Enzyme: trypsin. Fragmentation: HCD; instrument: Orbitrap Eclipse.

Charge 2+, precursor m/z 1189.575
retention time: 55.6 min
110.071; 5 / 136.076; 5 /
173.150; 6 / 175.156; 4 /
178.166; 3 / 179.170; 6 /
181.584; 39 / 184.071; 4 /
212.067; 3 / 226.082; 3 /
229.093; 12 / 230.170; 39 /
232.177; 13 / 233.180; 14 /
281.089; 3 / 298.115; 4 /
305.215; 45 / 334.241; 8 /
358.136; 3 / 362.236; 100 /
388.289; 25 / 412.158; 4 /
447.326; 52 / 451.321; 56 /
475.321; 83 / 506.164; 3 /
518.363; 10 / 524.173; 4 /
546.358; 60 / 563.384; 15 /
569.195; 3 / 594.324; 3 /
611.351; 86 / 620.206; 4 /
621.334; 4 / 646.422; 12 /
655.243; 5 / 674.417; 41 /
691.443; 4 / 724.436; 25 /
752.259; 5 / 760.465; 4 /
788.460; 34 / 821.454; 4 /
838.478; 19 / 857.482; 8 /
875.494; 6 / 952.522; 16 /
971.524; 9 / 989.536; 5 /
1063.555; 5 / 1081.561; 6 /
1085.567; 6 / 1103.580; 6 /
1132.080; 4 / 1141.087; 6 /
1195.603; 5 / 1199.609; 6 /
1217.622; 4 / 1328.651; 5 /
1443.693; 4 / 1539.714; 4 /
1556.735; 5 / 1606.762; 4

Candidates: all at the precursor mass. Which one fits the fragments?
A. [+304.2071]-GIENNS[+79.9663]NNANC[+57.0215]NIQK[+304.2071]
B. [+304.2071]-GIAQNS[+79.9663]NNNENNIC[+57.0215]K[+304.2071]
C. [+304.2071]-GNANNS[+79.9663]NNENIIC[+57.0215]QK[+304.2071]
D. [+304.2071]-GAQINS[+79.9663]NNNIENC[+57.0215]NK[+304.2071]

The answer is B. Looking at matched b and y ions, we get 3 for A, 12 for B, 2 for C and 7 for D.

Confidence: near certain, 99%
Explained peaks:
362.236	b1
611.351	y2
475.321	b2
546.358	b3
451.321	y1
447.326	a2
305.215	tag ion
674.417	b4
788.460	b5
724.436	y3
838.478	y4
952.522	y5
646.422	a4
229.093	int(NN)
518.363	a3
971.524	b7-H3PO4
857.482	b6-H3PO4
334.241	a1
1085.567	b8-H3PO4
1081.561	y6
1199.609	b9-H3PO4
1195.603	y7
1328.651	b10-H3PO4
1556.735	b12-H3PO4
1063.555	y6-H2O
821.454	y4-NH3
760.465	a5
1606.762	y11-H3PO4
594.324	y2-NH3
358.136	int(NNE)